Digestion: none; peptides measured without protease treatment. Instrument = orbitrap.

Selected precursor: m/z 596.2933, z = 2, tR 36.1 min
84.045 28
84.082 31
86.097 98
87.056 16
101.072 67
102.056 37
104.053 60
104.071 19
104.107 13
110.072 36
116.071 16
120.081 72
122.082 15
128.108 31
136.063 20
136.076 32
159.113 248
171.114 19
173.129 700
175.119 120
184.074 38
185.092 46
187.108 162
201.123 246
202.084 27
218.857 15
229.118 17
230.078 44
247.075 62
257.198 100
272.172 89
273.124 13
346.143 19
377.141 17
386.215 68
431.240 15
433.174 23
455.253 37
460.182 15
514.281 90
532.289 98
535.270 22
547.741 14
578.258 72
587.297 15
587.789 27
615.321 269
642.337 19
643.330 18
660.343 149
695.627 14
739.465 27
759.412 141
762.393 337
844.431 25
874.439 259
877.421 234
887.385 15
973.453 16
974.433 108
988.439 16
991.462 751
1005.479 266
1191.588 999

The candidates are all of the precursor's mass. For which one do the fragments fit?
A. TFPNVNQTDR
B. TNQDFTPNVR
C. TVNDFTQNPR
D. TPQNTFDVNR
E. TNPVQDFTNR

Final answer: C, TVNDFTQNPR. Compare the matched b and y ions: 1 for A, 1 for B, 8 for C, 1 for D and 1 for E.

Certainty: 99%
Assigned peaks:
| m/z | ion |
|---|---|
| 991.462 | y8+ |
| 173.129 | a2+ |
| 762.393 | y6+ |
| 615.321 | y5+ |
| 201.123 | b2+ |
| 877.421 | y7+ |
| 175.119 | y1+ |
| 974.433 | y8-NH3+ |
| 272.172 | y2+ |
| 120.081 | imm(F) |
| 386.215 | y3+ |
| 101.072 | imm(Q) |
| 230.078 | ND internal |
| 84.045 | imm(Q-NH3) |
| 202.084 | ND-CO internal |
| 973.453 | y8-H2O+ |
| 87.056 | imm(N) |